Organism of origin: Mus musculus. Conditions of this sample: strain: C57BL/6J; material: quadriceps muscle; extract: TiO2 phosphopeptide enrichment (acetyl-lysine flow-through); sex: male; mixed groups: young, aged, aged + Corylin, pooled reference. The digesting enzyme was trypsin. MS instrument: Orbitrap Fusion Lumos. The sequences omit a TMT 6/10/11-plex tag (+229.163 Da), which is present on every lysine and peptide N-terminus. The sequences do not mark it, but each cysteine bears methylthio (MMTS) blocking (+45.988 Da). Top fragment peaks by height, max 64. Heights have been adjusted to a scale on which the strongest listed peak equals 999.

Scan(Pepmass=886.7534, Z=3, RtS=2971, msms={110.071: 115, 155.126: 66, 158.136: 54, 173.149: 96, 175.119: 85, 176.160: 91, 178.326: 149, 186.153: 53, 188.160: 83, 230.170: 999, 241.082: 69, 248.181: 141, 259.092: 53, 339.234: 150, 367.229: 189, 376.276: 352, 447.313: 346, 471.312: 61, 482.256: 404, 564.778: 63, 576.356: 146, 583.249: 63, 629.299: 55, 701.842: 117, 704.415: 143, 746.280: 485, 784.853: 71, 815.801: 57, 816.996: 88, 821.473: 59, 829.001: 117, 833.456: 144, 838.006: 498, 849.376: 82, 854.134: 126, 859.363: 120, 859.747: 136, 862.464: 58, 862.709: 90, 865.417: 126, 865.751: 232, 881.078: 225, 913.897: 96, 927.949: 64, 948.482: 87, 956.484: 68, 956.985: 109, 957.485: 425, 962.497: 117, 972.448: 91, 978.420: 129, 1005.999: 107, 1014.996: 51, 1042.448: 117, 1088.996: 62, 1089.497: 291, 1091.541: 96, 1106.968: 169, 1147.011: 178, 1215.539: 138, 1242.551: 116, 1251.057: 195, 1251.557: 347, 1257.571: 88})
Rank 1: HDCDLLREQYEEEM[Oxidation]EAK
Est. probability: 90%
Molecular formula: C105[13C]8H178N26[15N]2O39S3
Monoisotopic mass: 2657.2177 Da
Precursor mass error: +7.8 ppm
Bonds covered: 10 of 16
Measured neutral mass: 2657.238 Da
Peak assignments: 376.276 y1, 447.313 y2, 576.356 y3, 956.985 y13 2+, 1088.996 y15 2+, 367.229 b1, 482.256 b2, 746.280 b4, 859.363 b5, 972.448 b6, 564.778 b7 2+, 629.299 b8 2+, 339.234 a1, 865.417 precursor-CH4SO 3+, 881.078 precursor-NH3 3+, 110.071 H immonium, 230.170 tag ion, 865.751 precursor-CH4SO 3+ isotope